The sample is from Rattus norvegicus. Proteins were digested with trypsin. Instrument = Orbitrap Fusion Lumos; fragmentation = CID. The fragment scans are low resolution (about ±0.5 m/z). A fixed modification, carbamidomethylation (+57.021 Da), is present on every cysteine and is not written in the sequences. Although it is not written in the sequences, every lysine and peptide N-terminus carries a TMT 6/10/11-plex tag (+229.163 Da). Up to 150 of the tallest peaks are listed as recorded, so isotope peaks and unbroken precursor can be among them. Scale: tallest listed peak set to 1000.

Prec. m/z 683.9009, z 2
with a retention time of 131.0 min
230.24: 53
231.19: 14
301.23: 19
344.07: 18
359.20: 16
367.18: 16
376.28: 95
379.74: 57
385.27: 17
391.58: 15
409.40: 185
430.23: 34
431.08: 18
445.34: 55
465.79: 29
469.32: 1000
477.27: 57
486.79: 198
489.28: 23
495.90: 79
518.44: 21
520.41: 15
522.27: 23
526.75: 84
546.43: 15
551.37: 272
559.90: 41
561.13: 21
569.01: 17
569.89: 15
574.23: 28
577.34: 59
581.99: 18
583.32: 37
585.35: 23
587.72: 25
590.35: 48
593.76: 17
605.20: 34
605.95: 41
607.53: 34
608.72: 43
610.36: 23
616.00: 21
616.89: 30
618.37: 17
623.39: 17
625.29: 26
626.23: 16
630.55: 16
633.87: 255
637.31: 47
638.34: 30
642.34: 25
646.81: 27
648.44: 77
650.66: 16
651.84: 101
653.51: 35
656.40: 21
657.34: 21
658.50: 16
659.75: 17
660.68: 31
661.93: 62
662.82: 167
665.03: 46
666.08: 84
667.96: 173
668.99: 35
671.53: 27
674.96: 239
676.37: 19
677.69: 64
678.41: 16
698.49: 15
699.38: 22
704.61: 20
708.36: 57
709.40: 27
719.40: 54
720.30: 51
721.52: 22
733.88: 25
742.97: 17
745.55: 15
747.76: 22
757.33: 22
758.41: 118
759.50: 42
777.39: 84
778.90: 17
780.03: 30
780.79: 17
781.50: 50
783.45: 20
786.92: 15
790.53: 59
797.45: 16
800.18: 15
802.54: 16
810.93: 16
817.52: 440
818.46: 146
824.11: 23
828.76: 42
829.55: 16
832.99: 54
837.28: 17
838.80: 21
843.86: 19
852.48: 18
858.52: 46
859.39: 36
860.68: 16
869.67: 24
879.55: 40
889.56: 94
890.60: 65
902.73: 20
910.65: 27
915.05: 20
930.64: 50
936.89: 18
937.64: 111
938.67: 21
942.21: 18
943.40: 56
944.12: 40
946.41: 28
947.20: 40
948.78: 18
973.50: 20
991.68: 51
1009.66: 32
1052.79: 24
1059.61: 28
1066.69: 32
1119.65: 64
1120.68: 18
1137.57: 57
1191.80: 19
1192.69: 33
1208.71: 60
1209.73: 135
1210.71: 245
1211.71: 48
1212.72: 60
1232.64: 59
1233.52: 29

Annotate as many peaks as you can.
376.28: y1
790.53: y5
937.64: y6
469.32: y6^2
1066.69: y7
430.23: b2
577.34: b3
648.44: b4
777.39: b5
890.60: b6
991.68: b7
973.50: b7-H2O
674.96: precursor-H2O^2
938.67: y6 iso1

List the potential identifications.
AEFAEITK (prob. 99%)

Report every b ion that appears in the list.
b2, b3, b4, b5, b6 and b7.